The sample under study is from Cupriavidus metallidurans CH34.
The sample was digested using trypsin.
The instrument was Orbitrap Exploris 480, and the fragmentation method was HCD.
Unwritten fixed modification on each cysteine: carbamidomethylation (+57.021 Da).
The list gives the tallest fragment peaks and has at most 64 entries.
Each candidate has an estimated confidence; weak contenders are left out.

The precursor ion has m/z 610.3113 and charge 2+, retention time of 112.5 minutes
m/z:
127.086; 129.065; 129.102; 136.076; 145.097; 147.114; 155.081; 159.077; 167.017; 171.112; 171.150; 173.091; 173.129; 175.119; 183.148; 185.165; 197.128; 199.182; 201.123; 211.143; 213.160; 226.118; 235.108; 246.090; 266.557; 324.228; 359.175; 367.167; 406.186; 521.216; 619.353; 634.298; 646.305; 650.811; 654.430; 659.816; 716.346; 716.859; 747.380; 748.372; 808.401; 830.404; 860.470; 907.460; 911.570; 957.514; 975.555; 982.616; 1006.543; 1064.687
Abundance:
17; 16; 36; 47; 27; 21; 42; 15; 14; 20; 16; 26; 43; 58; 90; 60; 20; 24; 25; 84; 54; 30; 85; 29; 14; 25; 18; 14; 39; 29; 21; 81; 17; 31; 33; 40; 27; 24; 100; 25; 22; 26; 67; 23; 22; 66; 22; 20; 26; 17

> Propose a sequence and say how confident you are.
DFPLLIDACR
Confidence in the match: 0.99
Competing matches: none found

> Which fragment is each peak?
175.119 = y_1, 235.108 = a_2, 324.228 = int. PLL, 406.186 = y_3, 521.216 = y_4, 634.298 = y_5, 747.380 = y_6, 860.470 = y_7, 957.514 = y_8

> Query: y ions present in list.
y1, y3, y4, y5, y6, y7 and y8.

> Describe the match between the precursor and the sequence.
By calculation the m/z is 610.3106, which means an error of +1.1 ppm.

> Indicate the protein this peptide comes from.
Sirohydrochlorin cobaltochelatase cobalamin biosynthesis CbiX protein (cbiX, Q1LJJ3), residues 83 to 92.